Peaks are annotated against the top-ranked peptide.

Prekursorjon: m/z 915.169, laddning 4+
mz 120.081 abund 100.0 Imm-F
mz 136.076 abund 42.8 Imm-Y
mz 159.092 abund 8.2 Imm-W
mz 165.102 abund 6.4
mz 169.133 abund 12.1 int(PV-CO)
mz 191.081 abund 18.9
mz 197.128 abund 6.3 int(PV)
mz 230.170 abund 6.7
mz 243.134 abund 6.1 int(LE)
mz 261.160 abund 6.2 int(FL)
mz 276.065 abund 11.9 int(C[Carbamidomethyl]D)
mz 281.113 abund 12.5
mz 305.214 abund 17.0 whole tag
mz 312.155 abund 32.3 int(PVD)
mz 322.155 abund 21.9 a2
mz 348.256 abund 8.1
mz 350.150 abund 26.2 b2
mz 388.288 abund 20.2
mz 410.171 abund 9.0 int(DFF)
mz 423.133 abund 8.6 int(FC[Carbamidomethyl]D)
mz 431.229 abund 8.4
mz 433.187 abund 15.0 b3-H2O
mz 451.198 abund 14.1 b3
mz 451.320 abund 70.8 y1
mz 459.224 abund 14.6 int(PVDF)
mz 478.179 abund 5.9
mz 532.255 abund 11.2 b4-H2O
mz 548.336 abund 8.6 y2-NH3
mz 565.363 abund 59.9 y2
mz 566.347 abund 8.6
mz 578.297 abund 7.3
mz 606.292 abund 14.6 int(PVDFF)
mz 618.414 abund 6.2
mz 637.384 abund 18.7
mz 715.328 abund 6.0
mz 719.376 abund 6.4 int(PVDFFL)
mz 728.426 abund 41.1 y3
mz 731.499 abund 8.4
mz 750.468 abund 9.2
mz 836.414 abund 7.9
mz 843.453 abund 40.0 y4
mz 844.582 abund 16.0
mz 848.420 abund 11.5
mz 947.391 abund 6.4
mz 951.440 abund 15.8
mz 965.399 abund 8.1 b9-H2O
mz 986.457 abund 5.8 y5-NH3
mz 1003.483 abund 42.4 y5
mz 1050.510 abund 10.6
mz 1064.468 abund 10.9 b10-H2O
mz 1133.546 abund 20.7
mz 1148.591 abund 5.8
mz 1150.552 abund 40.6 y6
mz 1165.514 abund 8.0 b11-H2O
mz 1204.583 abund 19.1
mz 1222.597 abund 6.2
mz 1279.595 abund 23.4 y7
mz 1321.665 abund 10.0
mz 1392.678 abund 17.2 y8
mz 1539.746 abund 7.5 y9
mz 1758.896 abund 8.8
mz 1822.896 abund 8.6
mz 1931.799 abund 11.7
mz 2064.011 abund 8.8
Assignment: YWTVGSDSSVTSSSDTPVDFFLEFC[Carbamidomethyl]DYNK[TMTpro]
Chance of being right: 90%
Molecular formula: C158[13C]7H234N34[15N]2O56S
Calculated mass: 3656.6466 Da
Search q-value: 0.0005
Residues whose order the peaks leave open: Y1-W2, V4-F20

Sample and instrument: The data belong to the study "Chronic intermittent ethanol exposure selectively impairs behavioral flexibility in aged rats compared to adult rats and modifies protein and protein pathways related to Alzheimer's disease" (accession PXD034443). Sample origin: Rattus norvegicus. Recorded for this sample: material: hippocampus; time: young adult (8 weeks old at start); tmt mix: ethanol gavage and water gavage rats; fraction: 20. The proteins had been digested by trypsin. The instrument was Q Exactive HF.